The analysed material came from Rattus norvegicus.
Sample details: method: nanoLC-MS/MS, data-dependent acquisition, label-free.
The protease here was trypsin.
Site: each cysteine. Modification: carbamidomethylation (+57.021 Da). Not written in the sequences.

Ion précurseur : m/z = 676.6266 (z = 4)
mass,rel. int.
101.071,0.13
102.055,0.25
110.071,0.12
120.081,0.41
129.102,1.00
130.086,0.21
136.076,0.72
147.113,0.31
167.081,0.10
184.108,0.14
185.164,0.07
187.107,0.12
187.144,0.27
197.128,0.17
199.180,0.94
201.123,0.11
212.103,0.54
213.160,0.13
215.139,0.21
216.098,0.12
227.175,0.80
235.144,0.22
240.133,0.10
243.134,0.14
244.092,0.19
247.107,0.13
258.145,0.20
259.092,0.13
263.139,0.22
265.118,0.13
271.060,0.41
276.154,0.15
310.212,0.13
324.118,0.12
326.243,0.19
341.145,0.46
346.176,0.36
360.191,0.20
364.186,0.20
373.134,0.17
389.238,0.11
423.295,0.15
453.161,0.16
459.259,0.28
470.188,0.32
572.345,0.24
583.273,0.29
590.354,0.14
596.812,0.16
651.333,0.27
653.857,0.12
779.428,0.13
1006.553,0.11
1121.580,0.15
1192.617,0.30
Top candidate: LIVYTILPNEELIADVQKFDIEK
Match probability: 0.99
Mods: none; Elemental formula: C126H203N27O38; Monoisotopic mass: 2702.4782 Da; Precursor mass error: -0.3 ppm; Backbone bonds with an ion: 11 of 22; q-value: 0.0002; Observed mass: 2702.477 Da; Order taken from the database: Y4-T5, I6-I13, V16-Q17, F19-D20
Peaks accounted for: 101.071 is imm(Q) | 102.055 is imm(E) | 120.081 is imm(F) | 129.102 is y1-H2O | 130.086 is y1-NH3 | 136.076 is imm(Y) | 147.113 is y1 | 184.108 is int(PN-CO) | 185.164 is int(IV-CO) | 187.144 is int(TI-CO) | 197.128 is int(TI-H2O) | 199.180 is a2 | 212.103 is int(PN) | 213.160 is int(IV) | 215.139 is int(TI) | 216.098 is int(NE-CO) | 227.175 is b2 | 235.144 is int(VY-CO) | 243.134 is int(EL) | 244.092 is int(NE) | 247.107 is int(YT-H2O) | 258.145 is y2-H2O | 259.092 is int(EE) | 263.139 is int(VY) | 265.118 is int(YT) | 276.154 is y2 | 326.243 is b3 | 341.145 is int(PNE) | 346.176 is int(VYT-H2O) | 364.186 is int(VYT) | 373.134 is int(NEE) | 389.238 is y3 | 470.188 is int(PNEE) | 572.345 is b5-H2O | 583.273 is int(PNEEL) | 590.354 is b5 | 596.812 is y10++ | 651.333 is y5 | 779.428 is y6 | 1006.553 is y8 | 1121.580 is y9 | 1192.617 is y10